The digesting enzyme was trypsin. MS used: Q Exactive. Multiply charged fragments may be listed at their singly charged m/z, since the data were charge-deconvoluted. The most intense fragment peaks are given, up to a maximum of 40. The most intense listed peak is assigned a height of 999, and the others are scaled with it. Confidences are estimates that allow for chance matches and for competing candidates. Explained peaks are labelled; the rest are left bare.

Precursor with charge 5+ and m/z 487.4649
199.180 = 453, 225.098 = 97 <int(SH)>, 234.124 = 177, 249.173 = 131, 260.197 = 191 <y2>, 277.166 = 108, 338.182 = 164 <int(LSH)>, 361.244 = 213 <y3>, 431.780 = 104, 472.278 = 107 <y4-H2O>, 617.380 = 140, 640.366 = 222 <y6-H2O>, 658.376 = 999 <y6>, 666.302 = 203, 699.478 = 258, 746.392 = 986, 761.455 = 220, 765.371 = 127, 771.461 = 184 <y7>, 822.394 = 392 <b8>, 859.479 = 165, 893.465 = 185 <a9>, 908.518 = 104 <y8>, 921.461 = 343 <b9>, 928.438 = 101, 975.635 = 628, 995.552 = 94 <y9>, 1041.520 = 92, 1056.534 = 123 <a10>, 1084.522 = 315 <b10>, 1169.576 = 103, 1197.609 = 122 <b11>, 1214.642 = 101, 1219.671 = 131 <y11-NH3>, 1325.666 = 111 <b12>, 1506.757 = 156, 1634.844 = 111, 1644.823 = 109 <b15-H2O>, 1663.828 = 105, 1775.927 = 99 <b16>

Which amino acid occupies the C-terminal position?
Lysine, i.e. K.

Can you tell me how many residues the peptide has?
22 amino acid residues.

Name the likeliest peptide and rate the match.
GVGPMKDHVYLQLSHLPAETLK - 0.99

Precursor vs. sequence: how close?
A theoretical m/z of 487.4650 puts the error at -0.2 ppm.

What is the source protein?
succinate dehydrogenase (NEMVEDRAFT_v1g113343, A7SCJ3), residues 330 to 351.